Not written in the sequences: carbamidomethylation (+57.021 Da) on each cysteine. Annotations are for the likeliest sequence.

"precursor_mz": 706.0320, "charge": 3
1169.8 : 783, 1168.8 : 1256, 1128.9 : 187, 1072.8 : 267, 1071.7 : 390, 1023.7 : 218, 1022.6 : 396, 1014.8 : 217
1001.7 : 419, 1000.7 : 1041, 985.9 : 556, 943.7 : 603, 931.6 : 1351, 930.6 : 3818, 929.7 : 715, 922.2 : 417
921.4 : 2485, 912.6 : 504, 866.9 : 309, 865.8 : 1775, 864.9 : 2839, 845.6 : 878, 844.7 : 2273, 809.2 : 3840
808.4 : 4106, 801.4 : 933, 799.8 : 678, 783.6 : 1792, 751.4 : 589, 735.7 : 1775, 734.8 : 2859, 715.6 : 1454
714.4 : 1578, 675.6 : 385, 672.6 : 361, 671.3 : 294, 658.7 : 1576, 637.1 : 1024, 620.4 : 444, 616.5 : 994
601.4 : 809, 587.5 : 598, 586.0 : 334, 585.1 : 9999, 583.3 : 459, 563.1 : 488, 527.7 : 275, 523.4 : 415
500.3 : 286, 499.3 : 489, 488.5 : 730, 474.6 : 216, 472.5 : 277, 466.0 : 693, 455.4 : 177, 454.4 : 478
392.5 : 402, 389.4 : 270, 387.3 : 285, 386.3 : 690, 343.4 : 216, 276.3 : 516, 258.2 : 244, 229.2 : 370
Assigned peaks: y2-H2O at 258.2, y2 at 276.3, y3 at 389.4, b4-H2O at 454.4, b4-H2O iso1 at 455.4, y4 at 488.5, b9++ at 523.4, b5-H2O at 583.3, y11++ at 585.1, b11++ at 587.5, b5 at 601.4, y5 at 616.5, b12++ at 637.1, y12++ at 658.7, b6 at 714.4, y6 at 715.6, b7 at 801.4, y7 at 844.7, y7 iso1 at 845.6, b16++ at 864.9, b17++ at 921.4, b8-H2O at 930.6, y8 at 943.7, y9 at 1000.7, y9 iso1 at 1001.7, y10 at 1071.7, y10 iso1 at 1072.8, y11 at 1168.8, y11 iso1 at 1169.8
Candidate: [Acetyl]-VQDSEISFPAGVEVQVLEK (85%)
Modifications: acetylation on the N-terminus | Elemental formula: C94H150N22O33 | Monoisotopic mass: 2115.0736 Da | Precursor error: +0.3 ppm | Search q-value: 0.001 | Species: Homo sapiens | Observed mass: 2115.074 Da | Residues the ladder does not order: V1-E5, E18-K19

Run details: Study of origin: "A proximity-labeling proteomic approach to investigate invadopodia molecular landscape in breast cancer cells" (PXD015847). Taxonomy: Homo sapiens. The sample: strain: MDA-MB-231; material: cells; extract: avidin pulldown of biotinylated proteins. Digested with trypsin. Mass spectrometer: LTQ Orbitrap Velos. MS2 resolution: low (0.5 m/z tolerance).